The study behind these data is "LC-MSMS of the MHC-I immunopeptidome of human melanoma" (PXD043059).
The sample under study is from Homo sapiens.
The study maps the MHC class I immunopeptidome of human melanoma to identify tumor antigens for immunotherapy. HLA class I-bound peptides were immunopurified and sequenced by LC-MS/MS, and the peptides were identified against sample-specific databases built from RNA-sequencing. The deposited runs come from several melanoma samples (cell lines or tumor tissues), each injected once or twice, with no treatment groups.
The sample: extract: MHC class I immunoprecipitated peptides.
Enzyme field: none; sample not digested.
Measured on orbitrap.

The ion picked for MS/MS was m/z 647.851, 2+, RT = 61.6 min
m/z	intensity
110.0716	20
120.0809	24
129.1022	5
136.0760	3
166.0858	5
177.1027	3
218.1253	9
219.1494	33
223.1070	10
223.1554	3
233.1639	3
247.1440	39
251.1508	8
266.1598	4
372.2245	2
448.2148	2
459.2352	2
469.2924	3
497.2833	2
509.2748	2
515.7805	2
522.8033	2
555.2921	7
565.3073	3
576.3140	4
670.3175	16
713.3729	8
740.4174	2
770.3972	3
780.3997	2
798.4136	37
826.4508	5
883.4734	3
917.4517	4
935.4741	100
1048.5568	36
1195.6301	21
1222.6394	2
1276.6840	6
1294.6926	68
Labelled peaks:
- 166.0858: y1
- 223.1070: y2
- 555.2921: y5
- 670.3175: y6
- 798.4136: y7
- 935.4741: y8
- 1048.5568: y9
- 1195.6301: y10
- 247.1440: b2
- 497.2833: b4
- 740.4174: b6
- 565.3073: b10(2+)
- 780.3997: y7-H2O
- 917.4517: y8-H2O
- 459.2352: y8-H2O(2+)
- 515.7805: y9-H2O(2+)
- 219.1494: a2
- 469.2924: a4
- 1294.6926: parent
- 223.1554: int IH-CO
- 251.1508: int IH
- 266.1598: int HK
- 372.2245: int KDK
- 110.0716: immonium H
- 120.0809: immonium F
ID: VFIHKDKGFGF
Probability correct: 0.99
Chemical formula: C64H91N15O14; Backbone bonds with an ion: 8 of 10; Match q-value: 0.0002; Protein match: Non-POU domain-containing octamer-binding protein (NONO, Q15233); Neutral mass: 1293.687 Da; Stretches of unproven order: K7-F9